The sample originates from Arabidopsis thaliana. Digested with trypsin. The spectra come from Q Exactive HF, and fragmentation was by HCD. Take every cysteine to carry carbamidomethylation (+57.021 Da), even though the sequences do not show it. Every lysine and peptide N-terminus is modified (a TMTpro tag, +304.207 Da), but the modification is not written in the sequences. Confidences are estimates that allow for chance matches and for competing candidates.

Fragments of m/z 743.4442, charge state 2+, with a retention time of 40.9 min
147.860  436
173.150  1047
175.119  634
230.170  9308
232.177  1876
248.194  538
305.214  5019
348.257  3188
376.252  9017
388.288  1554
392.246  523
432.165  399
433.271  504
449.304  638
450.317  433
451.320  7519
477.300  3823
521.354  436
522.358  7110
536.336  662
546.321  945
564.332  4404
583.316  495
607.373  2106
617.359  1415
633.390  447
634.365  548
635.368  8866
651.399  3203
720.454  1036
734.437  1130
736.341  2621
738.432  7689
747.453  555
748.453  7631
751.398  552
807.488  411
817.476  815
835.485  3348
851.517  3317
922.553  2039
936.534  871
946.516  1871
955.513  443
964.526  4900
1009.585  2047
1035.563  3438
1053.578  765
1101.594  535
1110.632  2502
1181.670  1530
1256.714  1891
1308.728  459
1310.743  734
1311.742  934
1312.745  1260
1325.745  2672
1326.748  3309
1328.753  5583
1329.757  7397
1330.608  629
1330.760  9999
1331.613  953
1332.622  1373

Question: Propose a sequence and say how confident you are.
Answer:
* ATSALSEAK, 0.99

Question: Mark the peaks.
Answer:
* 451.32 = y1
* 522.36 = y2
* 651.40 = y3
* 738.43 = y4
* 851.52 = y5
* 922.55 = y6
* 1009.59 = y7
* 1110.63 = y8
* 376.25 = b1
* 477.30 = b2
* 564.33 = b3
* 635.37 = b4
* 748.45 = b5
* 835.49 = b6
* 964.53 = b7
* 1035.56 = b8
* 633.39 = y3-H2O
* 546.32 = b3-H2O
* 617.36 = b4-H2O
* 817.48 = b6-H2O
* 946.52 = b7-H2O
* 348.26 = a1
* 449.30 = a2
* 536.34 = a3
* 607.37 = a4
* 720.45 = a5
* 807.49 = a6
* 936.53 = a7
* 734.44 = precursor-H2O++
* 305.21 = tag ion

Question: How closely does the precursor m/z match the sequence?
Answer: m/z (calc) = 743.4421; error = +2.9 ppm.

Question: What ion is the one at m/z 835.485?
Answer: At m/z 835.485 the ion is b6, which denotes the first 6 residues (ATSALS), charge 1+.